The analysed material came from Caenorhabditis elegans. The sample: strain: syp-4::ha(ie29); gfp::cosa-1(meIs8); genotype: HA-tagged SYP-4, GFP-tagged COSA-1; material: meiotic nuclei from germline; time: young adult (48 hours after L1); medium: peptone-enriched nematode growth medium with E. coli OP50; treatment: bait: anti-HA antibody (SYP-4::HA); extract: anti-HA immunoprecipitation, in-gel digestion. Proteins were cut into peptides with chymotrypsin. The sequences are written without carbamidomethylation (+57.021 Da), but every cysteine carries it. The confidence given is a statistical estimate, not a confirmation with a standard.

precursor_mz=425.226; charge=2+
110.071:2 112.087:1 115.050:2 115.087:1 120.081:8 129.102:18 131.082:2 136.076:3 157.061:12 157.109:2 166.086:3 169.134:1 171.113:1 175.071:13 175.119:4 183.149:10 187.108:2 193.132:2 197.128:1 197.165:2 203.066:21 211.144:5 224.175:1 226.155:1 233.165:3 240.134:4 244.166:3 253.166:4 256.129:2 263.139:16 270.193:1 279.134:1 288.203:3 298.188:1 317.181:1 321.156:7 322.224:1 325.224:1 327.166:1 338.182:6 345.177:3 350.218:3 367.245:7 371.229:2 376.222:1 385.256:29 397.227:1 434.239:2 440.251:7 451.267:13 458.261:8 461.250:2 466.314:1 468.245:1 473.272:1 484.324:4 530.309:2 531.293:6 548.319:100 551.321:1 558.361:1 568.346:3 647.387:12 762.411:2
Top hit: SDVPIRY
How sure: confident, 99%
Modifications: none | Elemental formula: C38H60N10O12 | Calculated mass: 848.4392 Da | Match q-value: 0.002 | Order taken from the database: R6-Y7
Ions assigned:
- y4, 548.319
- b2, 203.066
- a2, 175.071
- y3, 451.267
- y5, 647.387
- internal PI-CO, 183.149
- y2-NH3, 321.156
- internal PIR, 367.245
- y2, 338.182
- y4-NH3, 531.293
- internal PI, 211.144
- immonium Y, 136.076
- y3-NH3, 434.239
- y4-H2O, 530.309
- y6, 762.411
- internal IR, 270.193
- internal VP-CO, 169.134
- internal VP, 197.128
- immonium R-NH3, 112.087
- internal VPIR, 466.314